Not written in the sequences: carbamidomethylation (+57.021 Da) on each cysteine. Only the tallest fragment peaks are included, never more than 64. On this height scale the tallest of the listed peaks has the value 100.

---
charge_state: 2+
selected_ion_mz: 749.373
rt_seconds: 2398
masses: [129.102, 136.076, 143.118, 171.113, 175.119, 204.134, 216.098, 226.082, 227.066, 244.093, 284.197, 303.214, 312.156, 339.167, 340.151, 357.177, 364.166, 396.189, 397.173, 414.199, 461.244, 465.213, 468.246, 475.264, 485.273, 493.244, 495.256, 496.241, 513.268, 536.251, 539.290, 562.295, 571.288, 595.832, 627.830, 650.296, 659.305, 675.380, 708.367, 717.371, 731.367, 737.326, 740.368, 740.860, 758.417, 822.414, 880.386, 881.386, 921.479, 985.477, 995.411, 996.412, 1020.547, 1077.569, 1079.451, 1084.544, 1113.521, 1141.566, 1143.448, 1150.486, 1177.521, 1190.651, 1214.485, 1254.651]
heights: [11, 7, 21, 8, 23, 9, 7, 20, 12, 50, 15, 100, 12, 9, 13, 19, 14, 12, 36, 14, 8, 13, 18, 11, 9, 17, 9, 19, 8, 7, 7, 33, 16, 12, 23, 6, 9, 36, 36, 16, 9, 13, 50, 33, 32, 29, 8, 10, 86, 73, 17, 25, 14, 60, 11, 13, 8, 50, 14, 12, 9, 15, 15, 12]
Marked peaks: 175.119 is y1 +R, 303.214 is y2 +K, 475.264 is y4 +GD, 562.295 is y5 +S, 675.380 is y6 +L, 822.414 is y7 +M(+15.99), 985.477 is y8 +Y, 493.244 is y8²⁺, 1084.544 is y9 +V, 1141.566 is y10 +G, 571.288 is y10²⁺, 1254.651 is y11 +I, 627.830 is y11²⁺, 244.093 is b2 +QD, 357.177 is b3 +I, 414.199 is b4 +G, 513.268 is b5 +V, 758.417 is y7-CH4SO, 921.479 is y8-CH4SO, 461.244 is y8-CH4SO²⁺, 1020.547 is y9-CH4SO, 1077.569 is y10-CH4SO, 539.290 is y10-CH4SO²⁺, 1190.651 is y11-CH4SO, 595.832 is y11-CH4SO²⁺, 226.082 is b2-H2O, 227.066 is b2-NH3, 339.167 is b3-H2O, 340.151 is b3-NH3, 396.189 is b4-H2O, 397.173 is b4-NH3, 495.256 is b5-H2O, 496.241 is b5-NH3, 659.305 is b6-NH3, 1177.521 is b11-H2O, 216.098 is a2, 485.273 is a5, 717.371 is p-CH4SO²⁺, 740.368 is p-H2O²⁺, 740.860 is p-NH3²⁺, 143.118 is IG-CO internal, 171.113 is IG internal, 136.076 is Y immonium
Best match: QDIGVYM(+15.99)LSGDKR
Est. probability: 0.99
Modified residues: oxidation on M7 | Calculated mass: 1496.7293 Da | Intensity explained: 79% | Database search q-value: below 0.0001 | Protein match: Polyamine N-acetyltransferase 1 (KIW84_072501, A0A9D4VMG0) | Organism: Pisum sativum | Residues whose order the peaks leave open: Q1-D2, G10-D11

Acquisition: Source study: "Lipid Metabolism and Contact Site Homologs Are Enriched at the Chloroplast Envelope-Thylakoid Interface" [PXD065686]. The analysed material came from Lathyrus oleraceus. Cleaved with trypsin. These spectra were measured on Orbitrap Eclipse.